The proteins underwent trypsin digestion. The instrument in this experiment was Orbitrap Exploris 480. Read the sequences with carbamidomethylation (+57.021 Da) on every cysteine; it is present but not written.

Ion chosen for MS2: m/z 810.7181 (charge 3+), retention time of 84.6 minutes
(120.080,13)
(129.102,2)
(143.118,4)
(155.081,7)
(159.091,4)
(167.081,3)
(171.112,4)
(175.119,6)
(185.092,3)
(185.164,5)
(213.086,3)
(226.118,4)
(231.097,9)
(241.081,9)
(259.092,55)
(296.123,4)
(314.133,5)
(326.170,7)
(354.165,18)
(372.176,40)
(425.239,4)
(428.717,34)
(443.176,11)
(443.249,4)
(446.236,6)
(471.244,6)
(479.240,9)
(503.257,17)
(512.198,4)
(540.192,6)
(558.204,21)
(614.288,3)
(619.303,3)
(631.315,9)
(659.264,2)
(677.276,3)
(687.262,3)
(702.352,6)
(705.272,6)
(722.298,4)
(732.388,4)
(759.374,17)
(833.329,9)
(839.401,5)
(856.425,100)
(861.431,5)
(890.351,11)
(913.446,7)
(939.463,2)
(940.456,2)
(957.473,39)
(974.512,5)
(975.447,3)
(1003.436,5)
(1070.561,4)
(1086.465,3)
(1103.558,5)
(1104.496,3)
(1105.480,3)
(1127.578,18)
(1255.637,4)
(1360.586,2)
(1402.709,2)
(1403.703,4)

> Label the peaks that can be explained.
y1 +R at 175.119, y4 +PSS at 446.236, y5 +G at 503.257, y6 +Q at 631.315, y7 +A at 702.352, y8 +G at 759.374, y9 +P at 856.425, y9++ at 428.717, y10 +T at 957.473, y10++ at 479.240, y11 +I at 1070.561, y12 +G at 1127.578, y13 +Q at 1255.637, y14 +F at 1402.709, b2 +EE at 259.092, b3 +L at 372.176, b4 +V at 471.244, b12 at 1360.586, y6-NH3 at 614.288, y9-NH3 at 839.401, y10-H2O at 939.463, y10-NH3 at 940.456, b2-H2O at 241.081, b3-H2O at 354.165, a2 at 231.097, a4 at 443.249, int GI-CO at 143.118, int PG at 155.081, int PS-H2O at 167.081, int GI at 171.112, int PS at 185.092, int PGA at 226.118, int PSE-H2O at 296.123, int PSE at 314.133, int PSEE at 443.176, int PSEED at 558.204, int PSEEDF at 705.272, Imm-F at 120.080, y14 isotope at 1403.703

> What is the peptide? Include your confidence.
EELVPSEEDFQGITPGAQGPSSR 0.99

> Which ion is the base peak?
The peak at m/z 856.425 comes from y9, that is, the last 9 residues (PGAQGPSSR), charge 1+.

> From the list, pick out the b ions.
b2, b3, b4 and b12.

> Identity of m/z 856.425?
The annotation at m/z 856.425 is y9, which stands for the last 9 residues (PGAQGPSSR), charge 1+.

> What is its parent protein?
E3 ubiquitin-protein ligase BRE1B (RNF40, O75150, Homo sapiens), residues 580 to 602.